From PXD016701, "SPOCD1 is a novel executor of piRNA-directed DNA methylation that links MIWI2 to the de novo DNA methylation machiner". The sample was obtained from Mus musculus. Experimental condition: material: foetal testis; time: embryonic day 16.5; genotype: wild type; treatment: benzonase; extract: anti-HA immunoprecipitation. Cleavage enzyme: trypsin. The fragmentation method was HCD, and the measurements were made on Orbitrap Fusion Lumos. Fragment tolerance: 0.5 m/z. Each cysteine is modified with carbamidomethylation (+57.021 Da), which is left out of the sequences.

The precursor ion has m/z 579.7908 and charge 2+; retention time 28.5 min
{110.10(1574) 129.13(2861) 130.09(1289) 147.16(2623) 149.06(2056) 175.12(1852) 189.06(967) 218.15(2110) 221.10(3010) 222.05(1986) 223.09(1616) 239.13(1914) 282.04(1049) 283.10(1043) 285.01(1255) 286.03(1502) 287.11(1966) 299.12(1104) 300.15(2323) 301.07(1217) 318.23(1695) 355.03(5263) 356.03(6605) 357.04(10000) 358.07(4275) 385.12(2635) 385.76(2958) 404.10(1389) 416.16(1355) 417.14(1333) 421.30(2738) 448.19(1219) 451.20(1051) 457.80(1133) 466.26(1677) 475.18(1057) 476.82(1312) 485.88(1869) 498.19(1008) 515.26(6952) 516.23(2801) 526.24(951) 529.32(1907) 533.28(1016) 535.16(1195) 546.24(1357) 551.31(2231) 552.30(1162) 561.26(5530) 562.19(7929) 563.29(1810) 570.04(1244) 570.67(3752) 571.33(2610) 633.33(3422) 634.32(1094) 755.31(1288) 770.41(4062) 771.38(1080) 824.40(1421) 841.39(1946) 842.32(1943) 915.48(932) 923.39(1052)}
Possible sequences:
1. TSEAHSAASVAK, probability 99%
PTMs: none | Precursor error: -0.5 ppm | Protein: E3 ubiquitin-protein ligase TTC3 (Ttc3, O88196)
Matched peaks:
* 147.16 = y1+
* 218.15 = y2+
* 404.10 = y4+
* 475.18 = y5+
* 546.24 = y6+
* 633.33 = y7+
* 770.41 = y8+
* 385.76 = y8++
* 841.39 = y9+
* 421.30 = y9++
* 485.88 = y10++
* 189.06 = b2+
* 318.23 = b3+
* 526.24 = b5+
* 755.31 = b8+
* 129.13 = y1-H2O+
* 923.39 = b10-H2O+
* 498.19 = a5+
* 300.15 = b3-H2O+ or y3-NH3+
* 529.32 = y6-NH3+ or y11++
* 824.40 = b9-H2O+ or y9-NH3+
* 570.67 = precursor-H2O++
* 110.10 = Imm-H
* 634.32 = y7+ iso1
* 771.38 = y8+ iso1